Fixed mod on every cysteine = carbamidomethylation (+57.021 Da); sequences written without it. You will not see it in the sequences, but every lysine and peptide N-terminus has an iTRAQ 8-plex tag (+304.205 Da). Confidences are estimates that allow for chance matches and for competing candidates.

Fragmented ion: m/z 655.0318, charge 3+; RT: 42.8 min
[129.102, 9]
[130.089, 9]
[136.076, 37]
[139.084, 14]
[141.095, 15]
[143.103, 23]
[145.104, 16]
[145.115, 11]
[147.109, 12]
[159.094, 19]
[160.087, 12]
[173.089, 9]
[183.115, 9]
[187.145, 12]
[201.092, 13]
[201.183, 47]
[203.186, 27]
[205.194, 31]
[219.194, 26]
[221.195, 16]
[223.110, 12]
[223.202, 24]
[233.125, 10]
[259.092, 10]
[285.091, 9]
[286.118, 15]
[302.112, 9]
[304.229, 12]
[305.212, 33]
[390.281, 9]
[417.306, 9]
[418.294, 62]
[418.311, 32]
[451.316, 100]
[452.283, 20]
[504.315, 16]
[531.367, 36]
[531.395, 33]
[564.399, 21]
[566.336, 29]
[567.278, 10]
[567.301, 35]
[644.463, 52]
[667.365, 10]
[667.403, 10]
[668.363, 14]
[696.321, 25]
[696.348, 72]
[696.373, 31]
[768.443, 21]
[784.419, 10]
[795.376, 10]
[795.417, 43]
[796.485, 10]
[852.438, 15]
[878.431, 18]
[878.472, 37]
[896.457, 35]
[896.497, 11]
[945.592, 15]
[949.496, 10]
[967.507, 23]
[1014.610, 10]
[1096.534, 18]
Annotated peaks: y1+ at 451.316, b3+ at 696.348, b4+ at 795.417, b5-H2O+ at 878.472, b2+ at 567.301, b5+ at 896.457, cleaved tag at 305.212, b6+ at 967.507, y2+ at 564.399, b1+ at 452.283, b7+ at 1096.534, a3+ at 668.363, y4+ at 796.485, b6-H2O+ at 949.496
Peptide: FDEVTAEAMTLK
Match confidence: fairly confident, 90%
Mods: only the fixed ones | Theoretical neutral mass: 1962.0593 Da | Precursor mass error: +7.2 ppm | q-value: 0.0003 | Order not shown by the fragments: M9-T10

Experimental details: The biological source of the sample is Felis catus. The sample was digested using trypsin. The instrument used was TripleTOF 5600.